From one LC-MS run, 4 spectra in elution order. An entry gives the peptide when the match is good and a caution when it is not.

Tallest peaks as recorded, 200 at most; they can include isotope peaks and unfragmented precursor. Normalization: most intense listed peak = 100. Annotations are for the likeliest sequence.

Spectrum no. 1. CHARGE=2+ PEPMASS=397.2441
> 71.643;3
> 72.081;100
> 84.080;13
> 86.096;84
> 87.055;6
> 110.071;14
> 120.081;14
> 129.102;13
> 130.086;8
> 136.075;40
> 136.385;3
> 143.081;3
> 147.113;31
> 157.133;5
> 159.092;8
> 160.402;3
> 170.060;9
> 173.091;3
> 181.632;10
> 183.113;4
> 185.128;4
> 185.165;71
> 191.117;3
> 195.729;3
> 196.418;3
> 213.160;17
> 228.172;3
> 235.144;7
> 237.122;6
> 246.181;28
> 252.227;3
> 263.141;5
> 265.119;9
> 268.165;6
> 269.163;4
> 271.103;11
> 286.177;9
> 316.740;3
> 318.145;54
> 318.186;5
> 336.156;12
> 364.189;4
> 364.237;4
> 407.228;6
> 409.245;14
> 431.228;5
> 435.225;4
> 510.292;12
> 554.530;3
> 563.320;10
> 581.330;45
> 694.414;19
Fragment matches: 147.113 is y1 +K | 246.181 is y2 +V | 409.245 is y3 +Y | 510.292 is y4 +T | 581.330 is y5 +A | 694.414 is y6 +L | 213.160 is b2 +VL | 129.102 is y1-H2O | 130.086 is y1-NH3 | 228.172 is y2-H2O | 563.320 is y5-H2O | 185.165 is a2 | 157.133 is LA-CO internal | 173.091 is AT internal | 185.128 is LA internal | 235.144 is YV-CO internal | 237.122 is TY-CO internal | 263.141 is YV internal | 265.119 is TY internal | 268.165 is LAT-H2O internal | 286.177 is LAT internal | 318.145 is ATY-H2O internal | 336.156 is ATY internal | 364.189 is TYV internal | 435.225 is ATYV internal | 72.081 is imm V | 84.080 is imm K-NH3 | 86.096 is imm L/I | 136.075 is imm Y
Peptide: VLATYVK
Reliability: very likely
Mass error: -1.1 ppm | Bond coverage: 6 of 6 | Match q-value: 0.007 | Observed mass: 792.474 Da

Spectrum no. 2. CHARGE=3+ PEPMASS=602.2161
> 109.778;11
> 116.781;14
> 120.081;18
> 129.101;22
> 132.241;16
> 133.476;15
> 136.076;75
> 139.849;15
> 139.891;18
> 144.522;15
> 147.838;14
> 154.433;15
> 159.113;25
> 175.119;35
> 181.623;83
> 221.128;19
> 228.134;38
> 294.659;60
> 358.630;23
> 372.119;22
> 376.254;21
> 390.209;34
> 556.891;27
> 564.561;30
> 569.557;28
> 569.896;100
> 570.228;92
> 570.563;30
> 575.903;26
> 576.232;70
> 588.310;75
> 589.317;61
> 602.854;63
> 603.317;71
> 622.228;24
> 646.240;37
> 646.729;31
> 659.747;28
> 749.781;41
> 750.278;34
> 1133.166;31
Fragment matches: none
Peptide: no peptide assigned
Observed mass: 1803.626 Da

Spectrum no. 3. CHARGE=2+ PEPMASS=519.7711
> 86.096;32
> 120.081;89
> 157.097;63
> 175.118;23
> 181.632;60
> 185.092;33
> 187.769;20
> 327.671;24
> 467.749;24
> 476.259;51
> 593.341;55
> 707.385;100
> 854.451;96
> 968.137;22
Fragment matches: 175.118 is y1 +R | 593.341 is y5 | 707.385 is y6 +N | 854.451 is y7 +F | 476.259 is y8(2+) +P | 185.092 is b2 +SP | 467.749 is y8-NH3(2+) | 157.097 is a2 | 86.096 is imm L/I | 120.081 is imm F
Peptide: SPFNGTLFR
Reliability: very likely
Mass error: -1.7 ppm | Bond coverage: 5 of 8 | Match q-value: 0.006 | Observed mass: 1037.528 Da

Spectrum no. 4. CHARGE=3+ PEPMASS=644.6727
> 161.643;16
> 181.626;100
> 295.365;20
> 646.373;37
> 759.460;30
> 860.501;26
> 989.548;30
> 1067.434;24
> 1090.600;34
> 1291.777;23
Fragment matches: 646.373 is y6 | 759.460 is y7 +L | 860.501 is y8 +T | 989.548 is y9 +E | 1090.600 is y10 +T
Peptide: ANGWVNTVTETLSDLIAK
Reliability: very likely
Mass error: -1.9 ppm | Bond coverage: 5 of 17 | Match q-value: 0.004 | Organism: Arabidopsis thaliana | Observed mass: 1930.996 Da

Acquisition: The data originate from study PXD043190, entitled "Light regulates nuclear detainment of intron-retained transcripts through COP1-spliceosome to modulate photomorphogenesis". This one is from Arabidopsis thaliana. Experimental condition: genotype: DCS3 overexpression (HA tag); treatment: immunoprecipitation bait DCS3 (HA tag). Digestion enzyme: trypsin. Spectra were acquired by HCD fragmentation; the instrument was Orbitrap Fusion.